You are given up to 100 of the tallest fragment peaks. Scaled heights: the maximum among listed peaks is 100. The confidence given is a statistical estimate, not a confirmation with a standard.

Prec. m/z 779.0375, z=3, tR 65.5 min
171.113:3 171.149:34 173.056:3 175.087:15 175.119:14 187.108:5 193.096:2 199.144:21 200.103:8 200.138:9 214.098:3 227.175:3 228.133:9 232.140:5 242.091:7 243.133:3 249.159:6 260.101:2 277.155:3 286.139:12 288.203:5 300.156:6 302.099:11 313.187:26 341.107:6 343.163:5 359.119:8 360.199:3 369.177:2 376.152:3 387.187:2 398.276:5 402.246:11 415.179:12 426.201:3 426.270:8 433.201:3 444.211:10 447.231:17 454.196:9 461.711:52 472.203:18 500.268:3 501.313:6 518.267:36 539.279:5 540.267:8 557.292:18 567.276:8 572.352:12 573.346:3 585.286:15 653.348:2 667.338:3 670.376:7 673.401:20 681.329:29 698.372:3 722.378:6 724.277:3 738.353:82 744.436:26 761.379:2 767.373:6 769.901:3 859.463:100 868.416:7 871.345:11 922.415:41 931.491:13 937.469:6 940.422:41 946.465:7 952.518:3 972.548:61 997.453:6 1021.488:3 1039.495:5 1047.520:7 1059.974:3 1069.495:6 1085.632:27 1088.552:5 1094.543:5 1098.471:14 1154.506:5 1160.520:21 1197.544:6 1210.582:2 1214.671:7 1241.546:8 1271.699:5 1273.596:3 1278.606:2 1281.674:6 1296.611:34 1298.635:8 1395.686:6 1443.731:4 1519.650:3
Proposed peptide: VVNLFDKDYSDVW(+15.99)GYASQGR (90%)
PTMs: oxidation on W13
Molecular formula: C105H151N27O34
Monoisotopic mass: 2334.0917 Da
Precursor mass error: -0.4 ppm
Intensity explained: 44%
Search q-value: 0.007
Organism: Paracoccus denitrificans
Residues the ladder does not order: D6-K7, S10-D11
Assignments: 175.119 [y1] | 232.140 [y2] | 360.199 [y3] | 447.231 [y4] | 518.267 [y5] | 681.329 [y6] | 738.353 [y7] | 940.422 [y8] | 1039.495 [y9] | 1241.546 [y11] | 1519.650 [y13] | 199.144 [b2] | 313.187 [b3] | 426.270 [b4] | 573.346 [b5] | 931.491 [b8] | 1094.543 [b9] | 1296.611 [b11] | 1395.686 [b12] | 922.415 [y8-H2O] | 461.711 [y8-H2O^2+] | 1021.488 [y9-H2O] | 1059.974 [y18-H2O^2+] | 1278.606 [b11-H2O] | 171.149 [a2] | 398.276 [a4] | 200.138 [internal NL-CO] | 228.133 [internal NL] | 260.101 [internal W(+15.99)G]

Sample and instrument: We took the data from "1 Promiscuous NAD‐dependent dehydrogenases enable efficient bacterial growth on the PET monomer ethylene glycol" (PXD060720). The sample was obtained from Paracoccus denitrificans SD1. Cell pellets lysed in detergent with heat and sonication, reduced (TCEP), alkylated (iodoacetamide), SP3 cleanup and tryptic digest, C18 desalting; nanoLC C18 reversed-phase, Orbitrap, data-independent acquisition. Sample conditions: material: cells. Digest: trypsin. Recorded with HCD fragmentation (instrument: Orbitrap Exploris 480).